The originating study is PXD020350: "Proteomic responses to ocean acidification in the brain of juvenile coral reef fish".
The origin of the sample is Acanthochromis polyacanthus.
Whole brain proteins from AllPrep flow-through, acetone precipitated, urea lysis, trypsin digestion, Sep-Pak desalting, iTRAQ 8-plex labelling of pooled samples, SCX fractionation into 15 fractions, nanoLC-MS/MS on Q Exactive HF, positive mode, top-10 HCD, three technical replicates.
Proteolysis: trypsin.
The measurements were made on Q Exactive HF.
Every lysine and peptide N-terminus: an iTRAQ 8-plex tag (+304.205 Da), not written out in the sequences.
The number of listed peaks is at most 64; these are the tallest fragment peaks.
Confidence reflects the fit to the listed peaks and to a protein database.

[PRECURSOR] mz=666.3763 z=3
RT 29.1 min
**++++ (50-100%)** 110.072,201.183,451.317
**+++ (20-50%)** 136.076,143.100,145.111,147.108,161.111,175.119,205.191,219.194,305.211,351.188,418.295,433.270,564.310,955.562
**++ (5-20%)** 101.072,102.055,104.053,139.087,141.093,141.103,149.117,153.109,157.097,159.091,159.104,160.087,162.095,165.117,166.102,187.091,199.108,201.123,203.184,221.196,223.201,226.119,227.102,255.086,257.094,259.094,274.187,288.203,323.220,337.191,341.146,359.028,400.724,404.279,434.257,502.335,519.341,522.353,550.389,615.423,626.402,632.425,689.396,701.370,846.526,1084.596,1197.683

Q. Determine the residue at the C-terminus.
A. Arginine, symbol R.

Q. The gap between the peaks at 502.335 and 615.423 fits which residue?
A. Gap of 113.088 observed, consistent with residue mass 113.084 for leucine or isoleucine (L/I).

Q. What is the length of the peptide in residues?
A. Residues: 14.

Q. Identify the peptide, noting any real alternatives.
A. QMHVLEPQDLLITR (0.99)

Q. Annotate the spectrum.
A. 101.072 (Imm-Q) | 102.055 (Imm-E) | 104.053 (Imm-M) | 110.072 (Imm-H) | 175.119 (y1) | 305.211 (whole tag) | 341.146 (internal PQD) | 351.188 (b3^2) | 400.724 (b4^2) | 433.270 (b1) | 502.335 (y4) | 564.310 (b2) | 615.423 (y5) | 701.370 (b3) | 955.562 (y8) | 1084.596 (y9) | 1197.683 (y10)